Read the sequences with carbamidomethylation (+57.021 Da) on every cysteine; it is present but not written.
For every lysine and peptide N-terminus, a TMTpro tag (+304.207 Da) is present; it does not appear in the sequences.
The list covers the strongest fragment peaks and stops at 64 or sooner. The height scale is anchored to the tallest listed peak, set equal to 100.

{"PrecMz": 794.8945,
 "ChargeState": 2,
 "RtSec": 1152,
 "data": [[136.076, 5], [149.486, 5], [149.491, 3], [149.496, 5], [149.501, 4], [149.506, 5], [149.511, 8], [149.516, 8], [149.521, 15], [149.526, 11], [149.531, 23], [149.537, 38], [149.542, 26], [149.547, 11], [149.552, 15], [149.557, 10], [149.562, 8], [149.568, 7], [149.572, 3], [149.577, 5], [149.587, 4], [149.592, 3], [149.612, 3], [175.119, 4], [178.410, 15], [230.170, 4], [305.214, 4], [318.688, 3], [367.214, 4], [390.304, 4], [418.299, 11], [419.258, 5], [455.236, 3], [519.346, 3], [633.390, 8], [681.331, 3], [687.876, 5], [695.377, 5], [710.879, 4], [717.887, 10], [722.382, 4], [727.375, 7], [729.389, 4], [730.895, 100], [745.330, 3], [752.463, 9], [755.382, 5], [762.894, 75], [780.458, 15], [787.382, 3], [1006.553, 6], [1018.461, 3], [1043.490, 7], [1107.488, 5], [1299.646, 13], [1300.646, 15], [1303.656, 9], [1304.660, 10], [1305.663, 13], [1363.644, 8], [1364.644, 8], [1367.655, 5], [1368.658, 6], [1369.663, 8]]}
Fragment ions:
762.89,p-CH4SO++
780.46,b4+
418.30,b1+
752.46,a4+
633.39,b3+
1006.55,b6+
1107.49,y9-CH4SO+
305.21,cleaved tag
175.12,y1+
390.30,a1+
519.35,b2+
745.33,y6-CH4SO+
Putative peptide: LTNFPEM[Oxidation]M[Oxidation]NR
Confidence: 90%
Modifications: oxidation on M7 and oxidation on M8
Theoretical neutral mass: 1587.7710 Da
Precursor mass error: +2.2 ppm
Backbone bonds with an ion: 6 of 9
From protein: COP9 signalosome complex subunit 2 (COPS2, P61201)
Location: 82-91
Measured neutral mass: 1587.774 Da
Order not fixed by the main ion series: P5-E6, M7-N9

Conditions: The sample originates from Homo sapiens. Cells lysed in 8 M urea/EPPS, reduced (TCEP), alkylated (iodoacetamide), methanol-chloroform precipitated, trypsin digested, TMT labelled and fractionated; analysed on Orbitrap Fusion Lumos. Proteolysis was carried out with trypsin. Instrument used: Orbitrap Fusion Lumos. Fragmentation used: HCD.